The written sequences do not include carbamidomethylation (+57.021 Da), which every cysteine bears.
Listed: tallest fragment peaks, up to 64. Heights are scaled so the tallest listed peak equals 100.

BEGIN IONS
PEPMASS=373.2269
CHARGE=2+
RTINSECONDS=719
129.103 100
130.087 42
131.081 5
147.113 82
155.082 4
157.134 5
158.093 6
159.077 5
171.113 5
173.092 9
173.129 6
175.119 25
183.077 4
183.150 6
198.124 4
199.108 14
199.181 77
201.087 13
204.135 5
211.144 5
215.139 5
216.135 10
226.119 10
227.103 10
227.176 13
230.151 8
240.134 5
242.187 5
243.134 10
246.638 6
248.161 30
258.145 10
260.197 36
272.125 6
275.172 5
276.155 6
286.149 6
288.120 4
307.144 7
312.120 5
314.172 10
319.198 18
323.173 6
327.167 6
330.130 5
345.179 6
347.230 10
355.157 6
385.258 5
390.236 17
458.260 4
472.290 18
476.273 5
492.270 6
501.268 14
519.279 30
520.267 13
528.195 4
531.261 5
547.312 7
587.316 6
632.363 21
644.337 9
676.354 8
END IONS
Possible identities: {"IIEAATK": "99%"}
Elemental formula: C33H60N8O11
Monoisotopic mass: 744.4382 Da
Share of listed intensity explained: 60%
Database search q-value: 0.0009
Neutral mass: 744.439 Da
Order not shown by the fragments: none
Peak annotations:
- y1, 147.113
- y2, 248.161
- y3, 319.198
- y4, 390.236
- y5, 519.279
- y6, 632.363
- b2, 227.176
- y1-H2O, 129.103
- y1-NH3, 130.087
- y2-H2O, 230.151
- y5-H2O, 501.268
- a2, 199.181
- int AT-H2O, 155.082
- int AT, 173.092
- int EA-H2O, 183.077
- int EA, 201.087
- int IE-CO, 215.139
- int IE, 243.134
- int EAA, 272.125
- int IEA, 314.172
Likely also present: VSKEEAESIK, charge 3, m/z 373.87; its peaks: y2 260.197, y3 347.230, y4 476.273, y5 547.312, y6 676.354

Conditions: Organism(s): Moorella thermoacetica ATCC 39073. Conditions of this sample: strain: ATCC 39073. The protein sample was treated with trypsin for digestion. Instrument: Orbitrap Fusion Lumos (fragmentation by HCD).